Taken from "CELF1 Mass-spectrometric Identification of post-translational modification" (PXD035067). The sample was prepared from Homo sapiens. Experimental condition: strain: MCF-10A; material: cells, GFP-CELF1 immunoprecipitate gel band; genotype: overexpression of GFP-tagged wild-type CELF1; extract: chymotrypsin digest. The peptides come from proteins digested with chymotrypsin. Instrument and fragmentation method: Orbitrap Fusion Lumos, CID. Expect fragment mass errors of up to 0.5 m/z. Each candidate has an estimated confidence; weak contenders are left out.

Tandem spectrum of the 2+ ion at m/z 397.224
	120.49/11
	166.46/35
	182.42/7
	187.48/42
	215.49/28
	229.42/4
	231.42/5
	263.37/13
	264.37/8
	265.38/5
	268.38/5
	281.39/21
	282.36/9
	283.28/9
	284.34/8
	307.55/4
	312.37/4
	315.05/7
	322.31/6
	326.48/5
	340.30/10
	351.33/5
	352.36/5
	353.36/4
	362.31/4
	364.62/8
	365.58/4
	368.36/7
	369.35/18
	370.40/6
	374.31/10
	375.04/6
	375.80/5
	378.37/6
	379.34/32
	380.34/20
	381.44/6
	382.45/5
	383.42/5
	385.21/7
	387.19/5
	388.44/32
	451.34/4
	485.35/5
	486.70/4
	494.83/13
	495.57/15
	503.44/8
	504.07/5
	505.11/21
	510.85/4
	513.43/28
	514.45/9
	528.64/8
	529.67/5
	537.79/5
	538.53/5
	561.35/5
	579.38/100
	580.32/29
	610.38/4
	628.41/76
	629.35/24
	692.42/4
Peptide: TIKVADF [0.70] / TLSVKVM[+15.9949] [0.10] / TIKADVF [0.05]
Precursor neutral mass: 792.433 Da
What each peak is, taking the likeliest candidate:
* 166.46 = y1
* 187.48 = a2
* 215.49 = b2
* 281.39 = y2
* 326.48 = b3-NH3
* 352.36 = y3
* 388.44 = precursor-H2O²⁺
* 451.34 = y4
* 495.57 = b5-H2O
* 513.43 = b5
* 514.45 = b5 iso1
* 579.38 = y5
* 580.32 = y5 iso1
* 628.41 = b6
* 629.35 = b6 iso1